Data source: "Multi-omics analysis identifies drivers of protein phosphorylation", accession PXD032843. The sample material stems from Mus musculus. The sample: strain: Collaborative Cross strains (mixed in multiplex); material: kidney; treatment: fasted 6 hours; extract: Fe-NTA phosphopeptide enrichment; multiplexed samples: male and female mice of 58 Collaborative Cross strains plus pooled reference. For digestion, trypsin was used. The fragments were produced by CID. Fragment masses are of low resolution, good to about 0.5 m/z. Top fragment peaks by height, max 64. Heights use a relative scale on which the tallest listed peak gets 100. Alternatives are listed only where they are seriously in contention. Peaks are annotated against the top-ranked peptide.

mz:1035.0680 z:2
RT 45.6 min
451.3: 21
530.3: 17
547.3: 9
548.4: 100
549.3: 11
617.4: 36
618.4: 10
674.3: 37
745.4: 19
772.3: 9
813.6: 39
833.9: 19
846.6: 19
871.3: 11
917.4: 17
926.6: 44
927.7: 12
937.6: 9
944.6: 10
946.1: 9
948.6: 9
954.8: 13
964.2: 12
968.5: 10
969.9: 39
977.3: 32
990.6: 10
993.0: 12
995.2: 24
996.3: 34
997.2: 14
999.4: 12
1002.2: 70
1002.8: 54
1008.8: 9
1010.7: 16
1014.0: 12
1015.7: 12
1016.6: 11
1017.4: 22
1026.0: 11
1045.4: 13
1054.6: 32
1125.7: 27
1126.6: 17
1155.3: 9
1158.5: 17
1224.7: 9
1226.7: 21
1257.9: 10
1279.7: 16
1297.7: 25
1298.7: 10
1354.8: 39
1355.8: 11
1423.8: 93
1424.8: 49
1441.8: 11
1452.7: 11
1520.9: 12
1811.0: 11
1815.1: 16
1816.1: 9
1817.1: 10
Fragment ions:
| m/z | ion |
|---|---|
| 451.3 | y1 |
| 530.3 | b2 |
| 548.4 | y2 |
| 549.3 | y2+i |
| 617.4 | b3 |
| 618.4 | b3+i |
| 674.3 | y4-H3PO4 |
| 745.4 | y5-H3PO4 |
| 772.3 | y4 |
| 813.6 | b5 |
| 846.6 | y6-H3PO4 |
| 926.6 | b6 |
| 927.7 | b6+i |
| 944.6 | y6 |
| 1026.0 | precursor-H2O(2+) |
| 1054.6 | b7 |
| 1125.7 | b8 |
| 1226.7 | b9 |
| 1257.9 | y10-H3PO4 |
| 1279.7 | b10-H2O |
| 1297.7 | b10 |
| 1298.7 | b10+i |
| 1354.8 | b11 or y11-H3PO4 |
| 1355.8 | y10 |
| 1423.8 | b12-H3PO4 |
| 1424.8 | b12-H3PO4+i |
| 1441.8 | y12-H3PO4 |
| 1452.7 | y11 |
| 1520.9 | b13-H3PO4 |
Peptide: (+304.21)-PQSPVIQATAGS(+79.97)PK(+304.21)
Assignment confidence: almost certain
PTMs: a TMTpro tag on the N-terminus, phosphorylation on S12 and a TMTpro tag on K14
Theoretical neutral mass: 2068.1215 Da
Intensity explained: 56%
Cleavages seen: 11 of 13
Organism: Mus musculus
Neutral mass: 2068.121 Da